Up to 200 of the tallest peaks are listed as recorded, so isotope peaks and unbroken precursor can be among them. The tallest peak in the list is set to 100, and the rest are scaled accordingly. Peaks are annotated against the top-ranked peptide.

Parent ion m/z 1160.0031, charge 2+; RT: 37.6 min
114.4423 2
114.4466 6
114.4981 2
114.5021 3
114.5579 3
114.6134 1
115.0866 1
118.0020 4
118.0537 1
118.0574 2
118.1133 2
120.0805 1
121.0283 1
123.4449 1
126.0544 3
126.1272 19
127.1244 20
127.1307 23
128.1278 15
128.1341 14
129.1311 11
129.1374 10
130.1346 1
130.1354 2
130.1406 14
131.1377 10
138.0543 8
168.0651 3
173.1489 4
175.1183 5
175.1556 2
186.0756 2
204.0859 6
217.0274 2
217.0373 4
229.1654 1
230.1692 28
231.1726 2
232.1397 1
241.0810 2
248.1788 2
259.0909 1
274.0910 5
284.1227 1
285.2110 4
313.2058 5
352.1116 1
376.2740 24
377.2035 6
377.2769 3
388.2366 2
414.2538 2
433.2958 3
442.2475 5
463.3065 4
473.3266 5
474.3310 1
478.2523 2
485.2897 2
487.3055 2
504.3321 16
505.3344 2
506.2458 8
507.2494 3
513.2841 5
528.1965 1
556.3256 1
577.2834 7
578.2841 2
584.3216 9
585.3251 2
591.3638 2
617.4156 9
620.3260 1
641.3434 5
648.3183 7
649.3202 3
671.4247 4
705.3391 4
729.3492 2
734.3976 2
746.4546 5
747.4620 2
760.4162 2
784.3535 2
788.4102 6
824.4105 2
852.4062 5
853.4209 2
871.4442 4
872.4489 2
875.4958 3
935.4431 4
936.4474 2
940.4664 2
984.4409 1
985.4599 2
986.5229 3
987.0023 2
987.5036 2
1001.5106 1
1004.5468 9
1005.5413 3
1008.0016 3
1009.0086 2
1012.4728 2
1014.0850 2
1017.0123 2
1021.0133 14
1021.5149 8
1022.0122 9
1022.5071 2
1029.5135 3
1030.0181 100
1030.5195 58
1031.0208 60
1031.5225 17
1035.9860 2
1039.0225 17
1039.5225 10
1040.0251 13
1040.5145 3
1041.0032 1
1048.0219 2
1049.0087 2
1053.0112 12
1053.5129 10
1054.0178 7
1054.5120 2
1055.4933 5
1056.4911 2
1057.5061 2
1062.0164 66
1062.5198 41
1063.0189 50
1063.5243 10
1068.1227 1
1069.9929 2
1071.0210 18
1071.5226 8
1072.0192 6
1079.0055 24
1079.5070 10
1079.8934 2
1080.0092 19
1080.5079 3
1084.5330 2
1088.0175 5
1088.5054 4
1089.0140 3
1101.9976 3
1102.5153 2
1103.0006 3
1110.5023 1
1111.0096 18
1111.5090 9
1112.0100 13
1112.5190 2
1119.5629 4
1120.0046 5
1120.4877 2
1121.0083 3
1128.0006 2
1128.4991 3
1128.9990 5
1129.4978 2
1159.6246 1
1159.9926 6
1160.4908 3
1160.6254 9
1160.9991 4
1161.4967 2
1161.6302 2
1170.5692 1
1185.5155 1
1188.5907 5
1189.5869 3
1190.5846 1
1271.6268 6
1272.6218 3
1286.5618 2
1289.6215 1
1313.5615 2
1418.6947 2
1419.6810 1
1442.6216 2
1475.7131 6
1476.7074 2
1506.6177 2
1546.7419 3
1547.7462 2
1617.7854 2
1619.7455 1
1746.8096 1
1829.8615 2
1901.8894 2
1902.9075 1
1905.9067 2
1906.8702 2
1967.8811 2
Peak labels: y1 +K[TMT6plex] (376.27); y2 +Q (504.33); y3 +I (617.42); y4 +E (746.45); y5 +E (875.50); y6 +E (1004.55); y7 +D (1119.56); y8 +S[Phospho] (1286.56); b1 +[TMT6plex]-M[Oxidation] (377.20); b2 +E (506.25); b3 +A (577.28); b4 +A (648.32); b5 +G (705.34); b6 +F (852.41); y2-NH3 (487.31); y6-H2O (986.52); y8-H3PO4 (1188.59); b2-CH4SO (442.25); b3-CH4SO (513.28); b4-CH4SO (584.32); b5-CH4SO (641.34); b6-CH4SO (788.41); b7-H3PO4 (935.44); a2 (478.25); a4 (620.33); a6 (824.41); precursor-H3PO4(2+) (1111.01); precursor-CH4SO(2+) (1128.00); precursor(2+) (1159.99); imm F (120.08); cleaved tag (230.17); reporter (126.13); reporter (127.12); reporter (127.13); reporter (128.13); reporter (128.13); reporter (129.13); reporter (129.14); reporter (130.13); reporter (130.14); reporter (130.14); reporter (131.14); cleaved tag+i (231.17); y1+i (377.28); y2+i (505.33); b2+i (507.25); b3+i (578.28); b4-CH4SO+i (585.33); b4+i (649.32); y4+i (747.46); b7-H3PO4+i (936.45); y6+i (1005.54); precursor-H3PO4(2+)+i (1111.51); precursor-H3PO4(2+)+2i (1112.01); precursor-H3PO4(2+)+3i (1112.52); precursor-CH4SO(2+)+i (1128.50); precursor-CH4SO(2+)+2i (1129.00); precursor-CH4SO(2+)+3i (1129.50); precursor(2+)+i (1160.49); precursor(2+)+2i (1161.00); precursor(2+)+3i (1161.50); y8-H3PO4+i (1189.59); y8-H3PO4+2i (1190.58)
Putative IDs:
* [TMT6plex]-M[Oxidation]EAAGFT[Phospho]S[Phospho]DEEEIQK[TMT6plex]	99%
Modified residues: a TMT 6/10/11-plex tag on the N-terminus, oxidation on M1, phosphorylation on T7, phosphorylation on S8 and a TMT 6/10/11-plex tag on K15; Error: +3.6 ppm; Intensity explained: 33%; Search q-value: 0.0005; Protein: Protein canopy homolog 3 (cnpy3, A3KNS2); Taxon: Danio rerio

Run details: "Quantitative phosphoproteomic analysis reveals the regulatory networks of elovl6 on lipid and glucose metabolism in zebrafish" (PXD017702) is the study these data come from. The sample derives from Danio rerio. The sample: material: liver; extract: IMAC phosphopeptide enrichment; tmt mix: wild type and elovl6 knockout livers. Proteins were cut into peptides with trypsin. Spectra were acquired by HCD fragmentation; the instrument was Q Exactive Plus.